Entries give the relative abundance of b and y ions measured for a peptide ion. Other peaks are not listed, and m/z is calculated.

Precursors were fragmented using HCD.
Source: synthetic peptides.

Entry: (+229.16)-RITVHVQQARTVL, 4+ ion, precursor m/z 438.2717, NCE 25
• 132.102  13 y1
• 279.515  4 b5^3+
• 312.538  2 b6^3+
• 350.239  2 b4^2+
• 355.224  29 b7^3+
• 397.910  8 b8^3+
• 408.240  4 y7^2+
• 418.769  100 b5^2+
• 421.589  2 b9^3+
• 457.775  3 y8^2+
• 468.303  38 b6^2+
• 473.623  4 b10^3+
• 488.319  4 y4
• 507.305  13 b11^3+
• 532.332  11 b7^2+
• 540.328  41 b12^3+
• 559.356  15 y5
• 596.362  1 b8^2+
• 687.415  29 y6
• 699.471  1 b4
• 815.473  6 y7

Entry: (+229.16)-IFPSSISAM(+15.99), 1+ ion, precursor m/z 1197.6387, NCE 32
• 166.053  3 y1
• 237.090  2 y2
• 324.122  3 y3
• 343.254  58 b1
• 437.206  2 y4
• 490.323  100 b2
• 524.238  1 y5
• 587.375  5 b3
• 674.407  19 b4
• 708.323  14 y7
• 761.440  53 b5
• 855.392  9 y8
• 874.524  38 b6
• 961.556  35 b7
• 1032.593  28 b8

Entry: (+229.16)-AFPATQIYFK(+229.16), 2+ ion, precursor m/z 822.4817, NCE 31
• 301.207  48 b1
• 376.276  23 y1
• 448.276  100 b2
• 523.344  23 y2
• 545.328  4 b3
• 598.847  8 y8^2+
• 616.366  10 b4
• 672.382  16 y9^2+
• 686.407  33 y3
• 717.413  8 b5
• 799.492  16 y4
• 845.472  16 b6
• 927.550  10 y5
• 958.556  17 b7
• 1028.598  12 y6
• 1099.635  7 y7
• 1121.619  11 b8
• 1196.688  82 y8
• 1268.688  7 b9
• 1343.756  20 y9

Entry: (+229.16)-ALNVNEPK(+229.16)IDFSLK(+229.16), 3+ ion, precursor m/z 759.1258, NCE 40
• 301.207  98 b1
• 376.276  71 y1
• 414.291  58 b2
• 489.360  28 y2
• 528.334  100 b3
• 576.392  31 y3
• 627.403  42 b4
• 654.918  4 y7^2+
• 662.903  25 b8^2+
• 703.445  64 y8^2+
• 719.445  5 b9^2+
• 723.460  91 y4
• 741.446  56 b5
• 767.966  10 y9^2+
• 776.959  57 b10^2+
• 824.987  8 y10^2+
• 838.487  44 y5
• 850.493  7 b11^2+
• 870.488  74 b6
• 874.522  8 y11^2+
• 894.009  13 b12^2+
• 931.543  10 y12^2+
• 950.551  6 b13^2+
• 951.571  30 y6
• 967.541  4 b7
• 988.085  8 y13^2+
• 1308.829  3 y7
• 1324.799  2 b8
• 1405.882  15 y8
• 1648.967  4 y10

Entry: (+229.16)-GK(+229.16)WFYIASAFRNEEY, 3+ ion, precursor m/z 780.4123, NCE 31
• 182.081  14 y1
• 287.192  3 b1
• 322.728  13 b2^2+
• 415.768  25 b3^2+
• 489.302  67 b4^2+
• 570.834  100 b5^2+
• 627.376  73 b6^2+
• 662.895  44 b7^2+
• 706.411  29 b8^2+
• 741.929  24 b9^2+
• 815.463  10 b10^2+
• 857.379  8 y6
• 928.416  9 y7
• 1015.448  25 y8
• 1086.485  34 y9
• 1199.569  15 y10
• 1362.632  8 y11